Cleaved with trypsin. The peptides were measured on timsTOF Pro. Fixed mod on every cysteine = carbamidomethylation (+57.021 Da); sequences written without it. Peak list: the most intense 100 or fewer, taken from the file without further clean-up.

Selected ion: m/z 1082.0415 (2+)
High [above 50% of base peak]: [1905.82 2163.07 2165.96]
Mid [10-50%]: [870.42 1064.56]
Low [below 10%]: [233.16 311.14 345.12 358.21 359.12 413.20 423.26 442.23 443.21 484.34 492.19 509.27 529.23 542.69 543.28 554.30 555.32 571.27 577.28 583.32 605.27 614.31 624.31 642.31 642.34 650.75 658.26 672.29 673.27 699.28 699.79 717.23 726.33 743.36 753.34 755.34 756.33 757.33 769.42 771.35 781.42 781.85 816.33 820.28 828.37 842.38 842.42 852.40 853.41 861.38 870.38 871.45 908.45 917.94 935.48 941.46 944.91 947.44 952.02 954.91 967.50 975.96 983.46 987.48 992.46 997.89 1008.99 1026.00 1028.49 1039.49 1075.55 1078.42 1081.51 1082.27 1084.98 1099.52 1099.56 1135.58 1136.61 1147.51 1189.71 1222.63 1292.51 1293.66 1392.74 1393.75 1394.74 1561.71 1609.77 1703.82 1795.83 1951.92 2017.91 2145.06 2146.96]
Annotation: 2163.07 [p] | 1064.56 [y8] | 870.42 [b9] | 1293.66 [y11] | 771.35 [b8] | 941.46 [b10] | 1099.52 [b12] | 642.31 [b7] | 1028.49 [b11] | 1222.63 [y10] | 1392.74 [y12] | 571.27 [b6] | 423.26 [y3] | 554.30 [y4] | 967.50 [y7] | 852.40 [b9-H2O] | 781.42 [y6] | 1703.82 [y15-H2O] | 743.36 [a8] | 1135.58 [y9] | 614.31 [a7] | 1609.77 [b16] | 947.44 [y17^2] | 842.42 [a9] | 975.96 [y18^2] | 543.28 [a6] | 359.12 [internal GGDE] | 1393.75 [y12 M+1] | 442.23 [b5] | 753.34 [b8-H2O]
ID: IVGGDEAEVASAPWQVMLYK 0.99
Modifications: none; Precursor error: -1.5 ppm; Share of listed intensity explained: 52%; Bonds covered: 14 of 19; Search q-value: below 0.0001; Protein match: Prothrombin (f2, A0A6P6PRM9); Location: 361-380; Order not fixed by the main ion series: I1-V2, G4-D5, Q15-V16, L18-K20